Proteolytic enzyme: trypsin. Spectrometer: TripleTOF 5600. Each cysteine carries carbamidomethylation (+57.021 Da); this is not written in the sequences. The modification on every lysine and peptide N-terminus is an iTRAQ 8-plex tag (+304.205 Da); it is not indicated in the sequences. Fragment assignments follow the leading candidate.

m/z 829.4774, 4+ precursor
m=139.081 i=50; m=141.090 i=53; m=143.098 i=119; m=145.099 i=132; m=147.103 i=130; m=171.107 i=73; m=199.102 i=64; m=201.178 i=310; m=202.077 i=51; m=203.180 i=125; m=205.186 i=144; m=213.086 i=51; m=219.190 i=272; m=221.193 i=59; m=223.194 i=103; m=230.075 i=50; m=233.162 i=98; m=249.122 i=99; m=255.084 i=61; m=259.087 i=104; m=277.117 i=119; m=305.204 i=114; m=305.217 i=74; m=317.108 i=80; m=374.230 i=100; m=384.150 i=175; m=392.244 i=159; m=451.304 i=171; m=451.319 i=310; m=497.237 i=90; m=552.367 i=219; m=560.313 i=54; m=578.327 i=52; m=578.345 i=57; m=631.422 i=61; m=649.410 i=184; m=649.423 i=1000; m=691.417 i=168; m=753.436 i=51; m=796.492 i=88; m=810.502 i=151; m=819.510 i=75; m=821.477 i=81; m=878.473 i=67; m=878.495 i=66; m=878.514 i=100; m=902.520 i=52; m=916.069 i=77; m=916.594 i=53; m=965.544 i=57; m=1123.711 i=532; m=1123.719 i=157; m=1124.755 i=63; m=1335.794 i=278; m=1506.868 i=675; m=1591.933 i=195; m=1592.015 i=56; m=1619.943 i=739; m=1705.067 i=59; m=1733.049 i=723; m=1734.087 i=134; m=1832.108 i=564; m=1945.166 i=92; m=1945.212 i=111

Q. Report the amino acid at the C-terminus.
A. Lysine, symbol K.

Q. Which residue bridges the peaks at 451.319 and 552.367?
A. The residue matching the gap of 101.048 is threonine (T), residue mass 101.048.

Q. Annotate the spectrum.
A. 649.42 = y3, 1619.94 = b9, 1733.05 = b10, 1506.87 = b8, 1832.11 = b11, 1123.71 = b4, 451.32 = y1, 1335.79 = b6, 552.37 = y2, 691.42 = b3, 392.24 = b1, 1945.17 = b12, 497.24 = PDGNI internal, 821.48 = y5, 305.22 = tag ion, 878.50 = y6, 631.42 = y3-H2O, 965.54 = y7, 560.31 = b2-H2O, 578.33 = b2, 213.09 = PD internal

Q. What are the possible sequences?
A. SWLKPDGNILVLFEESGGDPTK [99%]

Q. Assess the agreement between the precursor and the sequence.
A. Calc. m/z 829.4654, error +14.4 ppm.

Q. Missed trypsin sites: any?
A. No, none.

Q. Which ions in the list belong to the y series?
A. y1, y2, y3, y5, y6 and y7.

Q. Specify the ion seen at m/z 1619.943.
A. m/z 1619.943 = b9; the first 9 residues (SWLKPDGNI), charge 1+.